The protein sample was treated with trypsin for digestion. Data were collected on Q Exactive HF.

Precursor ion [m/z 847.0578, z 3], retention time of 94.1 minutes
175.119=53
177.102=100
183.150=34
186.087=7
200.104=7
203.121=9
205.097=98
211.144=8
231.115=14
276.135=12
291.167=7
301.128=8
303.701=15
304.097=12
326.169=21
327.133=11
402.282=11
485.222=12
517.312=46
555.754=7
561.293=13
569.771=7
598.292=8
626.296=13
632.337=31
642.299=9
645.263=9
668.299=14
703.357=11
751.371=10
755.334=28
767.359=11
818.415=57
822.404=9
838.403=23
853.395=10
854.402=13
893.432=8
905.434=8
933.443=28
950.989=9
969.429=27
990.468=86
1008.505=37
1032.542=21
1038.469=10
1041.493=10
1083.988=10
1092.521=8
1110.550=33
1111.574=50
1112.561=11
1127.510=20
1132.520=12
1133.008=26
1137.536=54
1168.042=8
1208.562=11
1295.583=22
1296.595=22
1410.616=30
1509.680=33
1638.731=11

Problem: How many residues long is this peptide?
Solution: 22 amino acid residues.

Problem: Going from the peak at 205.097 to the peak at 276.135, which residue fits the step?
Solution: That is a gap of 71.038, so it matches alanine (A) (residue mass 71.037).

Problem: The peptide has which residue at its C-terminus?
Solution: Arginine, i.e. R.

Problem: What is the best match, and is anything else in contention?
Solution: GFAPIDYHEVDSAFGDWDDVKR
Estimated probability: 0.99

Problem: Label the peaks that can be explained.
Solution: y1 at 175.119 | y3 at 402.282 | y4 at 517.312 | y5 at 632.337 | y6 at 818.415 | y7 at 933.443 | y8 at 990.468 | y9 at 1137.536 | y10 at 1208.562 | y11 at 1295.583 | y12 at 1410.616 | y13 at 1509.680 | y14 at 1638.731 | y18²⁺ at 1083.988 | y19²⁺ at 1132.520 | y20²⁺ at 1168.042 | b2 at 205.097 | b3 at 276.135 | a2 at 177.102 | PI-CO internal at 183.150 | PI internal at 211.144 | YH internal at 301.128 | PID internal at 326.169 | PIDYH internal at 626.296 | PIDYHE internal at 755.334 | y11 13C at 1296.595

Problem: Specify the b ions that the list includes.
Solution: b2 and b3.